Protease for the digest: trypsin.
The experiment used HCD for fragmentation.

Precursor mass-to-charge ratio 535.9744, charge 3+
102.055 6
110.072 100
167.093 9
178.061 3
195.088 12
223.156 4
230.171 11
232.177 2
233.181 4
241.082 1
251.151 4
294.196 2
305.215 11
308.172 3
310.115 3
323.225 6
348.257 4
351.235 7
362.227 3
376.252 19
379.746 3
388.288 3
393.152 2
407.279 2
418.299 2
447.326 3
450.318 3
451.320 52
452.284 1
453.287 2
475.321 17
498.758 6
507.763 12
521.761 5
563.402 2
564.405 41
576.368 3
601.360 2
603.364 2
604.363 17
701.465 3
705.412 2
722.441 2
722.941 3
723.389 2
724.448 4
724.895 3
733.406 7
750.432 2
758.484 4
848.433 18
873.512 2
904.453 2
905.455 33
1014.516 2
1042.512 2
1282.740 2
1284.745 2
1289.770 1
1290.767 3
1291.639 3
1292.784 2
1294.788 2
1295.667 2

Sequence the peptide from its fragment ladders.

The precursor at m/z 535.9744, charge 3+, has a neutral mass of 1604.901 Da.

We read the y series from the C-terminus, starting from water plus a proton (19.018):
y1 451.320: +432.302 = K(+304.21)
y2 564.405: +113.085 = L/I
y3 701.465: +137.060 = H
y4 758.484: +57.019 = G
y5 873.512: +115.028 = D
MH+ - last y ion: 732.40 = unidentified residues

In the b series, reading runs from the N-terminus and begins at a proton (1.007):
b1 376.252: +375.245 = A with the terminal +304.21
b2 475.321: +99.069 = V
b3 604.363: +129.042 = E
b4 733.406: +129.043 = E
b5 848.433: +115.027 = D
b6 905.455: +57.022 = G
b7 1042.512: +137.057 = H
From: last b ion; to: whole peptide (MH+ - H2O); difference: 545.39 = a gap that could be K(+304.21) + L/I

The peptide that matches is [TMTpro]-AVEEDGHLK[TMTpro], with a calculated mass of 1604.902 Da. Note that the steps do not separate L from I.

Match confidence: confident, 99%
Fragment matches: y1 = 451.320, y2 = 564.405, y3 = 701.465, y3^2 = 351.235, y4 = 758.484, y4^2 = 379.746, y5 = 873.512, b1 = 376.252, b2 = 475.321, b3 = 604.363, b4 = 733.406, b5 = 848.433, b6 = 905.455, b7 = 1042.512, b7^2 = 521.761, a1 = 348.257, a2 = 447.326, a3 = 576.368, a4 = 705.412, a7 = 1014.516, int GH-CO = 167.093, int GH = 195.088, int HL-CO = 223.156, int HL = 251.151, int GHL = 308.172, int DGH = 310.115, imm E = 102.055, imm H = 110.072, intact tag = 305.215